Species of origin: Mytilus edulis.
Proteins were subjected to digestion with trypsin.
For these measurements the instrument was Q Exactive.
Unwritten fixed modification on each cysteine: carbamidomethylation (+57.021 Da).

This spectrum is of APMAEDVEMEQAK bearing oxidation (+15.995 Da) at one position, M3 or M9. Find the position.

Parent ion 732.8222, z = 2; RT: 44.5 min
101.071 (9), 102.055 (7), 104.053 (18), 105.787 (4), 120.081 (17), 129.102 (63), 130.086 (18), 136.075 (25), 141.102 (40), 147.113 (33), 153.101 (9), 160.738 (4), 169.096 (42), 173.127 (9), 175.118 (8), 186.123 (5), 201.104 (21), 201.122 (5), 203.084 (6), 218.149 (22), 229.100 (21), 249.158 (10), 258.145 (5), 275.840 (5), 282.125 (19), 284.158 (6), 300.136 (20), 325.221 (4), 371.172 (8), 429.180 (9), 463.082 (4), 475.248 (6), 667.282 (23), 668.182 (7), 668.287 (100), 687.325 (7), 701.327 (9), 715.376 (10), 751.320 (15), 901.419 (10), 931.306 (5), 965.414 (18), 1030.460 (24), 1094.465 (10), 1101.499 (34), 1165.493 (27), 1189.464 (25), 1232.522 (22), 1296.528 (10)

Assigned site M9: APMAEDVEM(ox)EQAK. Looking at b(3) at 300.136, y(8) at 965.414 and y(10) at 1165.493, the match is with M9, not with M3.

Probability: 99%
Fragment matches:
129.10	y(1)-18
169.10	b(2)
141.10	a(2)
1101.50	y(10)-64
147.11	y(1)
1165.49	y(10)
1030.46	y(9)-64
218.15	y(2)
300.14	b(3)
282.13	b(3)-18
104.05	immonium M
130.09	y(1)-17
965.41	y(8)
751.32	y(6)
1296.53	y(11)
901.42	y(8)-64
1094.47	y(9)
429.18	int(PMAE)
101.07	immonium Q
371.17	b(4)
687.33	y(6)-64
102.06	immonium E
475.25	y(4)
201.12	y(2)-17